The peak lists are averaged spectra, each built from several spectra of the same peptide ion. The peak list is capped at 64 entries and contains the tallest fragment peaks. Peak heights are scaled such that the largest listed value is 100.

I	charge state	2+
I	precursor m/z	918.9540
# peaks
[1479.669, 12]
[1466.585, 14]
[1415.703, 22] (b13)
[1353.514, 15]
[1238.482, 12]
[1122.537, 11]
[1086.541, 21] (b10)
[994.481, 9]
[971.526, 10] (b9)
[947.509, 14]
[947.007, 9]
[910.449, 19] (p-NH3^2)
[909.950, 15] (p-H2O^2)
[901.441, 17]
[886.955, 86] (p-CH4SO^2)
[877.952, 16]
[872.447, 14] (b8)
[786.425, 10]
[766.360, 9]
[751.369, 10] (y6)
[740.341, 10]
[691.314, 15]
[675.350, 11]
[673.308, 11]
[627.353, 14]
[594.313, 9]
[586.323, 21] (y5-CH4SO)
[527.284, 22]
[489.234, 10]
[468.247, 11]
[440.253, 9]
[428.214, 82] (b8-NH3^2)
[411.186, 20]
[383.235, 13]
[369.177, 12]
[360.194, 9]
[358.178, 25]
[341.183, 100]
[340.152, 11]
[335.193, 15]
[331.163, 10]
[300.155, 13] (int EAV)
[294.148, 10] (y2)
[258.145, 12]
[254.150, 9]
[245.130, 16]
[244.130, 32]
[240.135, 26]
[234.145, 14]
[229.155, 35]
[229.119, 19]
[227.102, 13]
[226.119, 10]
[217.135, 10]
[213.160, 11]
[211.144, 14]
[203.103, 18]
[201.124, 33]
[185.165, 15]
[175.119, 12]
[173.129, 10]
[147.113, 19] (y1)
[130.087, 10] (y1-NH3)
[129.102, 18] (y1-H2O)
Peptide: ERSSLEAVVDTLDQM(+15.99)K
Match probability: 90%
Monoisotopic mass: 1835.8935 Da | Protein's organism: Escherichia coli

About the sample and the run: organism=Escherichia coli. The data were collected using HCD fragmentation.